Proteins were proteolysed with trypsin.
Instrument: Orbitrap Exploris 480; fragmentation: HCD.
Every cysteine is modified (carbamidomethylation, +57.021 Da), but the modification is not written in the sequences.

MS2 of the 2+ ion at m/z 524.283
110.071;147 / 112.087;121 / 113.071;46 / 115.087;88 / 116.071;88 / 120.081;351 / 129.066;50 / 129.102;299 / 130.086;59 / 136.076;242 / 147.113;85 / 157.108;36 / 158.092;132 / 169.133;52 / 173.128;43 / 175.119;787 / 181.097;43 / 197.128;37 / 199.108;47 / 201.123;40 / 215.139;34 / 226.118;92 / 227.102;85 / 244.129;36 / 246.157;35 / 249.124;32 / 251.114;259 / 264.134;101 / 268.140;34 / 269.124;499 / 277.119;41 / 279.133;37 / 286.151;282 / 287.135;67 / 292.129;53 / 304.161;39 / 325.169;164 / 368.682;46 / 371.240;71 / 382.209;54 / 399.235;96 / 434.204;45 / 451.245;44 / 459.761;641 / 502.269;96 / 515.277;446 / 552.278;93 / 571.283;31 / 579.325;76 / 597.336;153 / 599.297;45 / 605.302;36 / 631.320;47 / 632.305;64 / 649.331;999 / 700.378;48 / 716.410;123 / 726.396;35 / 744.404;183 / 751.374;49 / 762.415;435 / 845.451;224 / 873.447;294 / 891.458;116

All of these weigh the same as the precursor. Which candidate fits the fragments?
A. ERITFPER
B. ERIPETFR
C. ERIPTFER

Option: C; peptide: ERIPTFER.

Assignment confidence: 99%
Explained peaks: 175.119 [y1], 304.161 [y2], 552.278 [y4], 649.331 [y5], 325.169 [y5++], 762.415 [y6], 459.761 [y7++], 286.151 [b2], 399.235 [b3], 597.336 [b5], 744.404 [b6], 873.447 [b7], 157.108 [y1-H2O], 158.092 [y1-NH3], 287.135 [y2-NH3], 434.204 [y3-NH3], 631.320 [y5-H2O], 632.305 [y5-NH3], 451.245 [y7-NH3++], 268.140 [b2-H2O], 269.124 [b2-NH3], 382.209 [b3-NH3], 579.325 [b5-H2O], 726.396 [b6-H2O], 371.240 [a3], 716.410 [a6], 845.451 [a7], 515.277 [precursor-H2O++], 181.097 [internal PT-H2O], 199.108 [internal PT], 249.124 [internal TF], 277.119 [internal FE], 112.087 [imm(R-NH3)], 120.081 [imm(F)]